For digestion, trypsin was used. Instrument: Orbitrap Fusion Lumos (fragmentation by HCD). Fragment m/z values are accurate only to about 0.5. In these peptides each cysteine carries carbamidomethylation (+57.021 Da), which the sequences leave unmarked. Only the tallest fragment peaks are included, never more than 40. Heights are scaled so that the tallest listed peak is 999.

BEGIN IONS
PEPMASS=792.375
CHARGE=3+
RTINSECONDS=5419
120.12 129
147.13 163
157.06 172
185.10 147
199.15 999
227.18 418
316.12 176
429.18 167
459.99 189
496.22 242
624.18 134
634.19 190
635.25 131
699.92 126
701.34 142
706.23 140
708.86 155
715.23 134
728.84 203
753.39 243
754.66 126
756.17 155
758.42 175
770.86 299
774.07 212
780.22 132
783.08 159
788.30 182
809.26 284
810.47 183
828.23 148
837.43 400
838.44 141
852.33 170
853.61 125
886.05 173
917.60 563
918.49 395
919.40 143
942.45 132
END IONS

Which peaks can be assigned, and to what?
y1 +K: 147.13
y4 +SFD: 496.22
y5 +K: 624.18
y6 +E: 753.39
y7 +V: 852.33
y12^2: 708.86
y13^2 +V: 758.42
y14^2 +T: 809.26
y15^2 +G: 837.43
y16^2 +C: 917.60
b2 +LL: 227.18
b4 +SD: 429.18
y12-18^2: 699.92
a2: 199.15
imm(F): 120.12

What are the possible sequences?
LLSDLCGTVM(+15.99)STNDVEKSFDK [secure]

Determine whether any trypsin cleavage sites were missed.
1 missed, following K17.